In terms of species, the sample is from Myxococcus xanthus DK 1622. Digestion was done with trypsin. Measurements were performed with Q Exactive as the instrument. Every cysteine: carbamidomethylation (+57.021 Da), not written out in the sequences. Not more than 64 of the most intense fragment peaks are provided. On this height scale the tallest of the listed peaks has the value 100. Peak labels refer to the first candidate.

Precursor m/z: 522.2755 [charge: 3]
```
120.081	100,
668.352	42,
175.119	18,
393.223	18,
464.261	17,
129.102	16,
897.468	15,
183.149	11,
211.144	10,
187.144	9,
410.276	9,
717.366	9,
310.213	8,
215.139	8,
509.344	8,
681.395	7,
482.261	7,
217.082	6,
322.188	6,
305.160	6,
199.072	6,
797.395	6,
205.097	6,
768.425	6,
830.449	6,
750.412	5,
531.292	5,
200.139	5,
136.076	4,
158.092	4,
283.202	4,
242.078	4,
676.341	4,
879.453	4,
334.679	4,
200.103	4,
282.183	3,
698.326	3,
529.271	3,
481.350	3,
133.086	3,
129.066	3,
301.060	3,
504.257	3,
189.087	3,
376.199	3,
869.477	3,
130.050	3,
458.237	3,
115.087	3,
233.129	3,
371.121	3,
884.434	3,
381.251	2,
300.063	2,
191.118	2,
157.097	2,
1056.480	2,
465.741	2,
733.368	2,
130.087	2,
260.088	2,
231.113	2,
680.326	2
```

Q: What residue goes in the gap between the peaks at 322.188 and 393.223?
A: That is a gap of 71.035, so it matches alanine (A) (residue mass 71.037).

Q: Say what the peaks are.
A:
175.12: y1
322.19: y2
393.22: y3
464.26: y4
668.35: y6
334.68: y6²⁺
797.40: y7
884.43: y8
1056.48: y10
200.14: b2
410.28: b4
509.34: b5
681.40: b7
768.43: b8
897.47: b9
158.09: y1-NH3
305.16: y2-NH3
376.20: y3-NH3
504.26: y5-NH3
750.41: b8-H2O
879.45: b9-H2O
481.35: a5
869.48: a9
129.07: internal GA
129.10: internal VG-CO
157.10: internal VG
183.15: internal PI-CO
189.09: internal SE-CO
199.07: internal SE-H2O
200.10: internal GAA
205.10: internal FG
211.14: internal PI
217.08: internal SE
242.08: internal GDS-H2O
260.09: internal GDS
282.18: internal API
310.21: internal PIV
381.25: internal APIV
482.26: internal PIVGD
120.08: imm(F)

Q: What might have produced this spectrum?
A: KAPIVGDSEFGAAFR (confidence 99%)

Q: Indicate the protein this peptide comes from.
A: Lipid A deacylase LpxR family protein (MXAN_3807, Q1D5T4), residues 304 to 318.

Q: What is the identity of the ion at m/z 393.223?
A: That's y3 at m/z 393.223, in other words the last 3 residues (AFR), charge 1+.

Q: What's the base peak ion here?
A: m/z 120.081: imm(F), the immonium ion of phenylalanine.

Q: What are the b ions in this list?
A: b2, b4, b5, b7, b8 and b9.